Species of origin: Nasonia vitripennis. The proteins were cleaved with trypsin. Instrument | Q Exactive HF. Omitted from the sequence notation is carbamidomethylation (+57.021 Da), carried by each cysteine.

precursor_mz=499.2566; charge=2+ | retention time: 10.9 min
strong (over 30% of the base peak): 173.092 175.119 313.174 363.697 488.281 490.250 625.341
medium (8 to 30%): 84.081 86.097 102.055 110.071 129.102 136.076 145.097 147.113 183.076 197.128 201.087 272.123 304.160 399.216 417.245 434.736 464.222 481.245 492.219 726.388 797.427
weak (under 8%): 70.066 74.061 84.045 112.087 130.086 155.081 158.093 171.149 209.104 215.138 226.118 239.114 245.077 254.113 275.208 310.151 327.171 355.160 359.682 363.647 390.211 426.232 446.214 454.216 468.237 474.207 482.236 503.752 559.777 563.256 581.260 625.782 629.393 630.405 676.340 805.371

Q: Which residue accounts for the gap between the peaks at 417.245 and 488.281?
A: The difference is 71.036, which corresponds to alanine (A), residue mass 71.037.

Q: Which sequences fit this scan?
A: EAATHAIER
Probability correct: 99%
Lower-ranked matches: none found

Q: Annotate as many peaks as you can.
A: precursor-H2O²⁺ (490.250) | y4 (488.281) | y5 (625.341) | y5²⁺ (313.174) | a2 (173.092) | y1 (175.119) | y6²⁺ (363.697) | y7²⁺ (399.216) | b2 (201.087) | y6 (726.388) | imm. H (110.071) | y8²⁺ (434.736) | y3 (417.245) | y7 (797.427) | y2 (304.160) | b2-H2O (183.076) | b5-H2O (492.219) | b3 (272.123) | a1 (102.055) | imm. L/I (86.097) | b4-H2O (355.160) | b3-H2O (254.113) | internal TH (239.114) | y7-H2O²⁺ (390.211) | b6-H2O (563.256) | internal ATH (310.151) | imm. T (74.061) | imm. E-H2O (84.045) | y1-NH3 (158.093) | b7-H2O (676.340) | imm. R-NH3 (112.087) | internal HA (209.104)

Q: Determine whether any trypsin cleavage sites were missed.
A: None.

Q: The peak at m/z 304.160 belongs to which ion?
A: m/z 304.160 = y2; the last 2 residues (ER), charge 1+.